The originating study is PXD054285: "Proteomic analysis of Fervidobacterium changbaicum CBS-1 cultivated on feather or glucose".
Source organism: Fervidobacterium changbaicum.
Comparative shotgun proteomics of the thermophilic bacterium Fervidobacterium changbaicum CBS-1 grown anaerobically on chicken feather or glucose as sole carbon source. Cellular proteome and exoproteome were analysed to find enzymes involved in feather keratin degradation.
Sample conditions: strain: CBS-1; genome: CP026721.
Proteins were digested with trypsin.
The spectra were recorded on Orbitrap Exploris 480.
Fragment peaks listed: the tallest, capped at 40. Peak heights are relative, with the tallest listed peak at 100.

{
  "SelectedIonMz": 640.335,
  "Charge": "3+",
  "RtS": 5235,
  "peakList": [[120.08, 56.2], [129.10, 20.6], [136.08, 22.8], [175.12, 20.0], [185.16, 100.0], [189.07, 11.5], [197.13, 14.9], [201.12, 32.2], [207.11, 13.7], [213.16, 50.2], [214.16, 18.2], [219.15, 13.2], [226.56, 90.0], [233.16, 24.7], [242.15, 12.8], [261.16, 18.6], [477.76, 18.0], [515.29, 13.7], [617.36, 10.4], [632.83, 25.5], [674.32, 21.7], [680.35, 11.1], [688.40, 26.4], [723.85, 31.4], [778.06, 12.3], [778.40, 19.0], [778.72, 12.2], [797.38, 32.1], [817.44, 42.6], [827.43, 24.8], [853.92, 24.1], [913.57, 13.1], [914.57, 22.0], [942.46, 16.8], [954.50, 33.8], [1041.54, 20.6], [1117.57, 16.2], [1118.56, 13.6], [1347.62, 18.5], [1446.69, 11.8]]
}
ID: VIIFVDDYHEASELLR
Reliability: very strong
PTMs: none
Molecular formula: C88H135N21O27
Monoisotopic mass: 1917.9836 Da
Matched intensity: 57%
Explained peaks: 120.08: Imm-F, 136.08: Imm-Y, 175.12: y1, 185.16: a2, 213.16: b2, 233.16: internal IF-CO, 261.16: internal IF, 477.76: y8++, 617.36: y5, 674.32: y11++, 688.40: y6, 723.85: y12++, 797.38: y13++, 817.44: y7, 853.92: y14++, 954.50: y8, 1117.57: y9, 1347.62: y11, 1446.69: y12